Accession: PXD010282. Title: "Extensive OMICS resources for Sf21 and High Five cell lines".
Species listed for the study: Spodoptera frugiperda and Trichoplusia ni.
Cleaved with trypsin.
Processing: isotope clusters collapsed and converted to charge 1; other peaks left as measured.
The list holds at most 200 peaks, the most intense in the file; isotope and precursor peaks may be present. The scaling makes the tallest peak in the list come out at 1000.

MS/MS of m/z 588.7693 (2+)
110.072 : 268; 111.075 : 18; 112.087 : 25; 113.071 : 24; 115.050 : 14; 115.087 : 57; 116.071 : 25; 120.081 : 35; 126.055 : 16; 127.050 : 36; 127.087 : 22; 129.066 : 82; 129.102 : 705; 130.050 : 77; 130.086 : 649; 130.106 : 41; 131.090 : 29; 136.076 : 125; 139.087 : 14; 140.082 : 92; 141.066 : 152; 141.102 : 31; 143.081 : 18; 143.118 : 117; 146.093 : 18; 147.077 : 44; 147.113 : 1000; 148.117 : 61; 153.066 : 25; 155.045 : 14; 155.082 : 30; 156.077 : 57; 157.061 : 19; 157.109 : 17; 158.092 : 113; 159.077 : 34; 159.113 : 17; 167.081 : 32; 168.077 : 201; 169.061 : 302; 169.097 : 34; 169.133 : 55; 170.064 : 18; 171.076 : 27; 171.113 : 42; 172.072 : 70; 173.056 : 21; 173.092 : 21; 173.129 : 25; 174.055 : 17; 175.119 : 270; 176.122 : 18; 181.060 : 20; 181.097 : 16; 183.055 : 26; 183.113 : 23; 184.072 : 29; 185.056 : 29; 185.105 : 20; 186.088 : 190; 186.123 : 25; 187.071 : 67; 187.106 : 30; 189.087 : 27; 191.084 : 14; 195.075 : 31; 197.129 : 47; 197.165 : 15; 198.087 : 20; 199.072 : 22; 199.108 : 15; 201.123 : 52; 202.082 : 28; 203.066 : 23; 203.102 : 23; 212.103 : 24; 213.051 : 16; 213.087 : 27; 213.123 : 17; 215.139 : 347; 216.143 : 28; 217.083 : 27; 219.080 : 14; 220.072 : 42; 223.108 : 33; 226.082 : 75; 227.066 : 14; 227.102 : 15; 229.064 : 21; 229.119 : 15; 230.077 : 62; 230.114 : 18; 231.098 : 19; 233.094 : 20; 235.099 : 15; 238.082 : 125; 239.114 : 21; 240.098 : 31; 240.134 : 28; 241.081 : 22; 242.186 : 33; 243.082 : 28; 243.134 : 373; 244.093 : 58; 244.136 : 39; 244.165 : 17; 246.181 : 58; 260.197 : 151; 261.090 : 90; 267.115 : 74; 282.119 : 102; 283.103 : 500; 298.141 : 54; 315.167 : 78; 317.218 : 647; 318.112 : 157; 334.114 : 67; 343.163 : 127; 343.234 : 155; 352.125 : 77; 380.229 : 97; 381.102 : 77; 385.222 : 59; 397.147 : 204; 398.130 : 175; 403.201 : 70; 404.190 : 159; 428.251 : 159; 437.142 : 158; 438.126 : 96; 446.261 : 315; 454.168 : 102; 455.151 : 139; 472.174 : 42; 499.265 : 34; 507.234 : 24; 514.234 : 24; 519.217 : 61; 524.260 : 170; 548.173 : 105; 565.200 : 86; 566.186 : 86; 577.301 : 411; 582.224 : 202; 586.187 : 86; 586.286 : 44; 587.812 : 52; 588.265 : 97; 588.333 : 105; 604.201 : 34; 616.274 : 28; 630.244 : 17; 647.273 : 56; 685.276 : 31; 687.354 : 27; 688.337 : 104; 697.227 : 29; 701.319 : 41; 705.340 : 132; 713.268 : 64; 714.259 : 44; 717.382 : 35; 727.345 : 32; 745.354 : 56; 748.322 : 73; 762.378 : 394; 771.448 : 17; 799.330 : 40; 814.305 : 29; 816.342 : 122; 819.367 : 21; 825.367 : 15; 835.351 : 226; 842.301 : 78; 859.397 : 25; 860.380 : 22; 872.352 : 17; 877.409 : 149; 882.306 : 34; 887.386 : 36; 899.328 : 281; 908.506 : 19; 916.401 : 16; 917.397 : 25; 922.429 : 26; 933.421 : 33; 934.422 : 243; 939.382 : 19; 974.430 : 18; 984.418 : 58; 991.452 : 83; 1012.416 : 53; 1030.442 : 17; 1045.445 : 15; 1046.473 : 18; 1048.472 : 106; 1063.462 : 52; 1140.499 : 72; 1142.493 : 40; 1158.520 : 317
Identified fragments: 147.113: y1; 260.197: y2; 317.218: y3; 446.261: y4; 577.301: y5; 762.378: y7; 877.409: y8; 991.452: y9; 1048.472: y10; 186.088: b2; 472.174: b5; 129.102: y1-18; 130.086: y1-17; 242.186: y2-18; 428.251: y4-18; 687.354: y6-18; 688.337: y6-17; 745.354: y7-17; 859.397: y8-18; 860.380: y8-17; 974.430: y9-17; 168.077: b2-18; 169.061: b2-17; 282.119: b3-18; 283.103: b3-17; 397.147: b4-18; 398.130: b4-17; 454.168: b5-18; 455.151: b5-17; 582.224: b6-18; 713.268: b7-18; 899.328: b9-18; 1012.416: b10-18; 158.092: a2; 143.118: GI-28 internal; 159.077: EG-28 internal; 171.113: GI internal; 172.072: GN internal; 173.056: DG internal; 187.071: EG internal; 202.082: ND-28 internal; 230.077: ND internal; 233.094: ME-28 internal; 243.082: ME-18 internal; 261.090: ME internal; 318.112: MEG internal; 130.106: y1-18 M+1; 131.090: y1-17 M+1; 148.117: y1 M+1; 170.064: b2-17 M+1
Likeliest peptide: QGNDGQMEGIK
Probability correct: 0.99
PTMs: none; Chemical formula: C46H77N15O19S; Calculated monoisotopic mass: 1175.5241 Da; Bond coverage: 10 of 10; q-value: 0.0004; From protein: DNA replication licensing factor MCM6 (LOC118270792, A0A2H1VSP1); Residues: 271-281; Precursor neutral mass: 1175.524 Da; Residues whose order the peaks leave open: none